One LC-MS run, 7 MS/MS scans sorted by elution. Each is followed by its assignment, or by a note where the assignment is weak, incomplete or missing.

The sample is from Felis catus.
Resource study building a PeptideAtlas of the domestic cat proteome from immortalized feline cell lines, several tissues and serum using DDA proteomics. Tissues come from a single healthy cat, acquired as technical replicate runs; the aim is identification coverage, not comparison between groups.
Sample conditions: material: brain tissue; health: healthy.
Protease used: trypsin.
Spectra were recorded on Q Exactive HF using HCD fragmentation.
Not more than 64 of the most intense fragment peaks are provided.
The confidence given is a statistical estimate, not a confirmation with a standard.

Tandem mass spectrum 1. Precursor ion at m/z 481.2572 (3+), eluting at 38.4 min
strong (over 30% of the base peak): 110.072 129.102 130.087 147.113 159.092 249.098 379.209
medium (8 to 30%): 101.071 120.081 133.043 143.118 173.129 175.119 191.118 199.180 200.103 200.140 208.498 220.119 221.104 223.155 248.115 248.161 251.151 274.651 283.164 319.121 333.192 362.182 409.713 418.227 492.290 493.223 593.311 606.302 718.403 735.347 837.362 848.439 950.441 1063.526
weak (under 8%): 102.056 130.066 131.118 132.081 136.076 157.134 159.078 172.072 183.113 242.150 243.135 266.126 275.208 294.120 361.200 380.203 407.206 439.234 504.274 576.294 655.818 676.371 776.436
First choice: KAQQHIEIC(cam)WK with an M+1 precursor
Est. probability: 0.99
Close rivals: -
Mods: carbamidomethylation on C9
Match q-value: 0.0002
Observed mass: 1440.750 Da (M+1 peak)
Assigned peaks: imm. Q (101.071) | imm. E (102.056) | imm. H (110.072) | y1-H2O (129.102) | y1-NH3 (130.087) | imm. C(cam) (133.043) | y1 (147.113) | imm. W (159.092) | b2-NH3 (183.113) | b2 (200.140) | b4-NH3^2 (220.119) | y2 (333.192) | int QHI (379.209) | b7-NH3^2 (409.713) | b7^2 (418.227) | b4-NH3 (439.234) | y3 (493.223) | b5-NH3 (576.294) | b5 (593.311) | y4 (606.302) | y5 (735.347) | y6 (848.439)

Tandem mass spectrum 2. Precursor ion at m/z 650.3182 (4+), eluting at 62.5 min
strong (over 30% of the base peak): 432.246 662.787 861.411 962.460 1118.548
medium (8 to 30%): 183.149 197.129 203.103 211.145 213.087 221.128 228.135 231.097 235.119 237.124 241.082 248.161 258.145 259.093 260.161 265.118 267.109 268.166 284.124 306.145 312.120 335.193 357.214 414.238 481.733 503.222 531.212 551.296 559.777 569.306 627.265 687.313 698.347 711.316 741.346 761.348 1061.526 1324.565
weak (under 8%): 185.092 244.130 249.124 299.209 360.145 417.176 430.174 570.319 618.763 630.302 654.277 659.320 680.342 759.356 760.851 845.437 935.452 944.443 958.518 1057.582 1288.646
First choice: ATEEASDKVETFGLGVTYEHPSTK with an M+2 precursor
Est. probability: 0.90
Close rivals: -
Mods: none
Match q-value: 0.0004
Observed mass: 2597.244 Da (M+2 peak)
Assigned peaks: int PS (185.092) | int TE-CO (203.103) | int TE-H2O (213.087) | int TF-CO (221.128) | int GLG (228.135) | int TE (231.097) | int HP (235.119) | int TY-CO (237.124) | int EE-H2O (241.082) | int DK (244.130) | y2 (248.161) | int TF (249.124) | int GVT (258.145) | int EE (259.093) | int TY (265.118) | int EH (267.109) | b3-H2O (284.124) | int TFG (306.145) | y3 (335.193) | int KVE (357.214) | y4-H2O (414.238) | int YEH (430.174) | y4 (432.246) | y8^2 (481.733) | y5-H2O (551.296) | y10^2 (559.777) | y5 (569.306) | y6-H2O (680.342) | y6 (698.347) | b15-H2O^2 (759.356) | y7 (861.411) | y8-H2O (944.443) | y8 (962.460) | y9 (1061.526) | y10 (1118.548) | y12 (1288.646)

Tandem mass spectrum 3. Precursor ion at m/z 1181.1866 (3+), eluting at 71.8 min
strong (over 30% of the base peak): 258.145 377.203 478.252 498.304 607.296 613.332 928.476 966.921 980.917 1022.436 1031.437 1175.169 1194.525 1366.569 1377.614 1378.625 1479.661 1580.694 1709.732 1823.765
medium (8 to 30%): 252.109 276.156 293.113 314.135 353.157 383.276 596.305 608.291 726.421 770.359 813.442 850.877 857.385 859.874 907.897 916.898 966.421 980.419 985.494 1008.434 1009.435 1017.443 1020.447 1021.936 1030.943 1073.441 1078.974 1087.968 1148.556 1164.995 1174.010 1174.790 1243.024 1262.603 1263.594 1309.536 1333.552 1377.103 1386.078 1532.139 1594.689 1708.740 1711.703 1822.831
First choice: RLLDDISN(deam)GYDDSEDGGHTLGDSSYSYETTEK with an M+1 precursor
Est. probability: 0.90
Close rivals: -
Mods: deamidation on N8
Observed mass: 3540.538 Da (M+1 peak)
Assigned peaks: int GGH (252.109) | y2-H2O (258.145) | y2 (276.156) | int YE (293.113) | int GGHT (353.157) | y3 (377.203) | b3 (383.276) | y4 (478.252) | b4 (498.304) | b5-NH3 (596.305) | y5 (607.296) | b5 (613.332) | b6 (726.421) | y6 (770.359) | b7 (813.442) | y15-NH3^2 (850.877) | y7 (857.385) | y17-NH3^2 (907.897) | b8 (928.476) | b18^2 (980.917) | b9 (985.494) | y8 (1020.447) | b19-H2O^2 (1022.436) | b19^2 (1031.437) | y20-NH3^2 (1073.441) | b20-H2O^2 (1078.974) | b20^2 (1087.968) | b10 (1148.556) | b22-H2O^2 (1164.995) | b22^2 (1174.010) | precursor-NH3^3 (1175.169) | y10 (1194.525) | b11 (1263.594) | y11 (1309.536) | b25-H2O^2 (1333.552) | y12 (1366.569) | b26-H2O^2 (1377.103) | b26-H2O^2+i (1377.614) | b12 (1378.625) | b26^2 (1386.078) | y13 (1479.661) | b28^2 (1532.139) | y14 (1580.694) | b14 (1594.689) | b15 (1709.732) | b17 (1823.765)

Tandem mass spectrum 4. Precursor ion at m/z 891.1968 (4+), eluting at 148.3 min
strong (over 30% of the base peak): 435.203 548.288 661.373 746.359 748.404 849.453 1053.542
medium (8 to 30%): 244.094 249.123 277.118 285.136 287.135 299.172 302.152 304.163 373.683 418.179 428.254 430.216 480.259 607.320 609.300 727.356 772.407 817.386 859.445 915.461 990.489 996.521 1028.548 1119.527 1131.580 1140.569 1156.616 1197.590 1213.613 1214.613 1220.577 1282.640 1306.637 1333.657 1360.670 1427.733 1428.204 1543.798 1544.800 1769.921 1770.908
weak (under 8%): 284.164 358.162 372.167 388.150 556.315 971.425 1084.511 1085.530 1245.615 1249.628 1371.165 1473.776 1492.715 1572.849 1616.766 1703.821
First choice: MAVQFELEDLN(deam)MRPDPEPLLTEMIHEAAYR with an M+2 precursor
Est. probability: 0.60
Close rivals: MAVQFELEDLNMRPDPEPLLTEMIHEAAYR with an M+3 precursor (0.30)
Observed mass: 3560.758 Da (M+2 peak)
Assigned peaks (best match): int AVQ (299.172) | b3 (302.152) | int LED (358.162) | y6^2 (373.683) | b4 (430.216) | y4 (480.259) | y5 (609.300) | y6 (746.359) | y13^2 (772.407) | y7 (859.445) | y8 (990.489) | y9 (1119.527) | y10 (1220.577) | y22^2 (1306.637) | y11 (1333.657) | y23^2 (1371.165) | y13 (1543.798) | y13+i (1544.800) | y15 (1769.921)

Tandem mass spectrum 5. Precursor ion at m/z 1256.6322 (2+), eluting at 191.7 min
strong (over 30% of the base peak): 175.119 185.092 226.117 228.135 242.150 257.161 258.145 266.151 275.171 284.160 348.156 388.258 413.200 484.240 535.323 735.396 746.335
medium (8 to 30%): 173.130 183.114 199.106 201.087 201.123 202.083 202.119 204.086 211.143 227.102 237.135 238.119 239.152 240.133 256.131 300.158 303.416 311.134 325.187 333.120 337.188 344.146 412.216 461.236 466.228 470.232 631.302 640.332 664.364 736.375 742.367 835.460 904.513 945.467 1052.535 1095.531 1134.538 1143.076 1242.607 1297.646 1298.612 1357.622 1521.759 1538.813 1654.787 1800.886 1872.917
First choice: GVAPSVEAFDKLMN(deam)SMVAEFLQK
Est. probability: 0.60
Close rivals: GVAPSVEAFDKLMNSMVAEFLQK with an M+1 precursor (0.10)
Observed mass: 2511.250 Da
Assigned peaks (best match): b3 (228.135) | int APS-H2O (238.119) | int APS (256.131) | y2-H2O (257.161) | y2-NH3 (258.145) | int PSV-H2O (266.151) | y2 (275.171) | int PSV (284.160) | int VEA (300.158) | b4 (325.187) | int EAF (348.156) | y3 (388.258) | b5 (412.216) | int PSVE (413.200) | int AEFL (461.236) | int PSVEA (484.240) | y4 (535.323) | b7 (640.332) | y5 (664.364) | y6 (735.396) | y9 (1052.535) | y20-NH3^2 (1134.538) | y20^2 (1143.076) | y11 (1298.612) | y13-H2O (1521.759) | y14 (1654.787) | y16 (1872.917)

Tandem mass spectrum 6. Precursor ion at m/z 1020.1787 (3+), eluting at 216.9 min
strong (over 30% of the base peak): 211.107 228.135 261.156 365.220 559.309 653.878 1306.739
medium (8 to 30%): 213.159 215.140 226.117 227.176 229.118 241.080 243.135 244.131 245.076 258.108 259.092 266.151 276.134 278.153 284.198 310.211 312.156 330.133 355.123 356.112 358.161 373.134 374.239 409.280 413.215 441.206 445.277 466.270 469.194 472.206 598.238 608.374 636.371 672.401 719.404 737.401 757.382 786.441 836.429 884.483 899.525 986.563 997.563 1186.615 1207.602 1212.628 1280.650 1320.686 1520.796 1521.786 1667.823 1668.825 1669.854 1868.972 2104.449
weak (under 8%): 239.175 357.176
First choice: VQEDLEAEFQSLFSLLEELKEGMLMK with an M+2 precursor
Est. probability: 0.75
Close rivals: VQEDLEAEFQ(deam)SLFSLLEELKEGMLMK with an M+1 precursor (0.10)
Observed mass: 3057.514 Da (M+2 peak)
Assigned peaks (best match): b2-NH3 (211.107) | b2 (228.135) | y2 (278.153) | int QED-H2O (355.123) | b3 (357.176) | int EDL (358.161) | int QED (373.134) | b4 (472.206) | y7 (836.429) | y10 (1207.602) | y11 (1320.686) | y13 (1520.796)

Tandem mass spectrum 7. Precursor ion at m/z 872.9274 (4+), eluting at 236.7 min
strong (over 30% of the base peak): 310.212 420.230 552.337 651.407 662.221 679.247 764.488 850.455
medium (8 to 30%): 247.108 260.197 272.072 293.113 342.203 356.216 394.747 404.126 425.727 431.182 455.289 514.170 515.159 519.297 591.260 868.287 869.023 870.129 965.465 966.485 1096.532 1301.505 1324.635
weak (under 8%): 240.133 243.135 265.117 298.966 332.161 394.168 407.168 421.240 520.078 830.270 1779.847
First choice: QC(cam)DQFVTEYEPVLIEVLVEVMDPSFVC(cam)LK with an M+2 precursor
Est. probability: 0.85
Close rivals: -
Mods: carbamidomethylation on C2 and carbamidomethylation on C27
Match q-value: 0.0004
Observed mass: 3487.680 Da (M+2 peak)
Assigned peaks: int IE (243.135) | y2 (260.197) | int EY-CO (265.117) | b2-NH3 (272.072) | int EY (293.113) | int PVL (310.212) | int PSF (332.161) | int IEV (342.203) | b3 (404.126) | y3 (420.230) | y7^2 (425.727) | int VLIE (455.289) | b4-H2O (514.170) | b4-NH3 (515.159) | y4 (519.297) | int PVLIE (552.337) | int PSFVC(cam) (591.260) | int PVLIEV (651.407) | b5-NH3 (662.221) | b5 (679.247) | y7 (850.455) | y8 (965.465) | y9 (1096.532) | y11 (1324.635)